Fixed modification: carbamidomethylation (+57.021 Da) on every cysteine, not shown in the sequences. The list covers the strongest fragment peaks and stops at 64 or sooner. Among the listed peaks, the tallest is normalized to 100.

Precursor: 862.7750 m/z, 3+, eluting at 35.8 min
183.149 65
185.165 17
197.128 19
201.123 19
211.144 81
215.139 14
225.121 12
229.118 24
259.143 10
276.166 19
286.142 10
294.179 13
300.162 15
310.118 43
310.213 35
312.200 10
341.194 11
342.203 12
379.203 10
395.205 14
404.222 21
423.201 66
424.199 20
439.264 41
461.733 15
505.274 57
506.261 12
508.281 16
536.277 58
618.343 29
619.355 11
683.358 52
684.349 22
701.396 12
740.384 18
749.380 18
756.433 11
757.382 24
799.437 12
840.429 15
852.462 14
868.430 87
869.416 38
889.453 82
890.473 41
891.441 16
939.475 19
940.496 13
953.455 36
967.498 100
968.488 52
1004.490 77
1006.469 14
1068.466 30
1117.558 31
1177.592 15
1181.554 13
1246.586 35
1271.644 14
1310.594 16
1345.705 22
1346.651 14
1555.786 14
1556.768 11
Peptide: DGHLLFGQVPLVEIDGMM[Oxidation]LTQTR
Est. probability: 55%
Other contenders: DGHLLFGQVPLVEIDGM[Oxidation]MLTQTR - 40%
The site of the modification is ambiguous.
Fragment matches, taking the likeliest candidate: b9 967.50, b8 868.43, y8-CH4SO 889.45, b4 423.20, b5 536.28, y4 505.27, b6 683.36, b3 310.12, y8 953.46, int. VPL 310.21, y9 1068.47, y3 404.22, y2 276.17, b7 740.38, y11 1310.59, a4 395.21, y10 1181.55, int. LVE 342.20, y6-CH4SO 701.40, y2-NH3 259.14

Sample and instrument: The sample was taken from Mus musculus. The study asks how diabetes changes the retinal proteome and O-glycoproteome in mice. Retinas from streptozotocin-induced diabetic and vehicle-treated control mice were taken 12 weeks after injection and analysed by global GeLC-MS/MS proteomics, with a separate O-glycan enriched workflow. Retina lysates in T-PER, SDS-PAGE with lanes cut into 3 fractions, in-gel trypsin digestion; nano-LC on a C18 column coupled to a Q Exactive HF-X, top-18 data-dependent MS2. Sample details: strain: C57BL/6J; material: retina; extract: global proteome (no glycan enrichment). Protease: trypsin. MS2 fragmentation method: HCD.